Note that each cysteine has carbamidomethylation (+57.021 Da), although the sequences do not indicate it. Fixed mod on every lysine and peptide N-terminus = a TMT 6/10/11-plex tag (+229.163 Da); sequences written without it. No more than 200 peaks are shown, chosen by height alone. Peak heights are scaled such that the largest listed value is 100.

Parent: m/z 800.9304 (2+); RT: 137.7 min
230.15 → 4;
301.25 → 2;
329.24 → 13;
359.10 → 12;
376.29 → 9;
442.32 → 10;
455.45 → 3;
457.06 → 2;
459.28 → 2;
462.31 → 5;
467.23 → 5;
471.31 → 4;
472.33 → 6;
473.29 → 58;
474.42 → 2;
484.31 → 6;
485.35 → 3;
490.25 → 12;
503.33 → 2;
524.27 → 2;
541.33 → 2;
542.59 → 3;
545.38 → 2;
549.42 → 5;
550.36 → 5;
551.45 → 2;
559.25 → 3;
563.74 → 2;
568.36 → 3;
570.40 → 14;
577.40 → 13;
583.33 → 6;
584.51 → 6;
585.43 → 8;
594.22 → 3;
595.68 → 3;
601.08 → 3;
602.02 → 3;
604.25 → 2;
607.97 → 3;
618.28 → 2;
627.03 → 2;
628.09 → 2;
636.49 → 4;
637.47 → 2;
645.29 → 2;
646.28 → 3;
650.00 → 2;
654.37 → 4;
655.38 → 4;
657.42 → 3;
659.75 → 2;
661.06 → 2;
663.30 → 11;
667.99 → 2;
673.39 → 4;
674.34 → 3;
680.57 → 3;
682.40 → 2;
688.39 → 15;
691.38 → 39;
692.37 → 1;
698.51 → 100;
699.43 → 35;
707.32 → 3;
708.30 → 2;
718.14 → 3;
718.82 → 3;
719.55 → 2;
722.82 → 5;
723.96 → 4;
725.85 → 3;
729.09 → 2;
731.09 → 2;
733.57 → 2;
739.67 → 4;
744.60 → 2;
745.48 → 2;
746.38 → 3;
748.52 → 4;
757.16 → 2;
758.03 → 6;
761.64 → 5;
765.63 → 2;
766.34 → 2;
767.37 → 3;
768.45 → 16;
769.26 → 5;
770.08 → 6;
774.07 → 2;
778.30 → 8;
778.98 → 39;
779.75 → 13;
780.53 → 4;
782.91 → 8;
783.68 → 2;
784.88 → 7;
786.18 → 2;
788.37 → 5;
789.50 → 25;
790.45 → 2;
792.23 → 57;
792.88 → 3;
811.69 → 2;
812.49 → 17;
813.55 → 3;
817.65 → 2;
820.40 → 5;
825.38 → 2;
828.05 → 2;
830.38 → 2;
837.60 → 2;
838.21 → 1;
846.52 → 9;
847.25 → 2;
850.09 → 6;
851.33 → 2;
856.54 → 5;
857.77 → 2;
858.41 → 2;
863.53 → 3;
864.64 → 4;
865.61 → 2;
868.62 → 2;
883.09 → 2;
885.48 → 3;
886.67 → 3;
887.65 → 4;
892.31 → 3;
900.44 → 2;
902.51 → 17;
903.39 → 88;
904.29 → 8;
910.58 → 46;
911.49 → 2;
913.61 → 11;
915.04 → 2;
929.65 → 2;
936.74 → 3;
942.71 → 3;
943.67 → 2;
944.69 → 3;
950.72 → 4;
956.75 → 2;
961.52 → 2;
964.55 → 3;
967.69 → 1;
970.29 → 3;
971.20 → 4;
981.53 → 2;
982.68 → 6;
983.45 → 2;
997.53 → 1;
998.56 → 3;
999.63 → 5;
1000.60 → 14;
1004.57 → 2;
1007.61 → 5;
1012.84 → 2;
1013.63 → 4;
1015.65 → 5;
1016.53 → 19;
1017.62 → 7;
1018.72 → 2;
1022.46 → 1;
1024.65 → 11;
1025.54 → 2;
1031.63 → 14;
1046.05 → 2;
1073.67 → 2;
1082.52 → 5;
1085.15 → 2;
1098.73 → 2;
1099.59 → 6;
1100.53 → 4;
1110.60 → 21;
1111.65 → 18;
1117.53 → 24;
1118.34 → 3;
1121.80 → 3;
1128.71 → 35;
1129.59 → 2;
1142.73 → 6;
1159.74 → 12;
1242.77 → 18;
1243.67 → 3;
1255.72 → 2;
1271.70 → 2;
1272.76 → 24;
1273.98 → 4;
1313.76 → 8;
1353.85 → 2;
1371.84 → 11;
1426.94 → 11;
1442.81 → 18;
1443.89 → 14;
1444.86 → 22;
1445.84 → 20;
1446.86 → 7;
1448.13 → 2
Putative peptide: EMSNPDITPVLR (confidence 0.99)
Modifications: only the fixed ones | Calculated mass: 1599.8493 Da | Precursor error: -1.9 ppm | Matched intensity: 40% | Protein match: Estradiol 17-beta-dehydrogenase 2 (Hsd17b2, Q62730) | Location: 313-324 | Protein's organism: Rattus norvegicus | Residues whose order the peaks leave open: P9-V10, L11-R12
Peaks accounted for:
698.51,y6
903.39,b6
792.23,precursor-H2O++
910.58,y8
691.38,b4
699.43,y6 isotope
1117.53,b8
1016.53,b7
1111.65,y10
1242.77,y11
577.40,b3
490.25,b2
1024.65,y9
663.30,a4
1313.76,b10
904.29,b6 isotope
585.43,y5
1017.62,b7 isotope
472.33,b2-H2O
484.31,y4
1099.59,b8-H2O
1007.61,y9-NH3
549.42,a3
462.31,a2
788.37,b5
673.39,b4-H2O
885.48,b6-H2O
568.36,y5-NH3
559.25,b3-H2O
680.57,y6-H2O
1243.67,y11 isotope
998.56,b7-H2O
1118.34,b8 isotope
911.49,y8 isotope
1025.54,y9 isotope
692.37,b4 isotope

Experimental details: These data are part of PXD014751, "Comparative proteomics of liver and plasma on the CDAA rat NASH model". Biological source: Rattus norvegicus. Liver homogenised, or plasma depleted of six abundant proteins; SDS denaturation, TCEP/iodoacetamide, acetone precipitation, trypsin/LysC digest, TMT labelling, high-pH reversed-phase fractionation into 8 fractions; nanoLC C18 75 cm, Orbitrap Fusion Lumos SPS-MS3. Experimental condition: strain: Han Wistar (RjHan:WI); time: 12 weeks on diet; diet: CDAA and CSAA animals mixed in one TMT plex. Proteolytic enzyme: trypsin. MS instrument: Orbitrap Fusion Lumos | fragmentation: CID. Fragment tolerance: 0.5 m/z.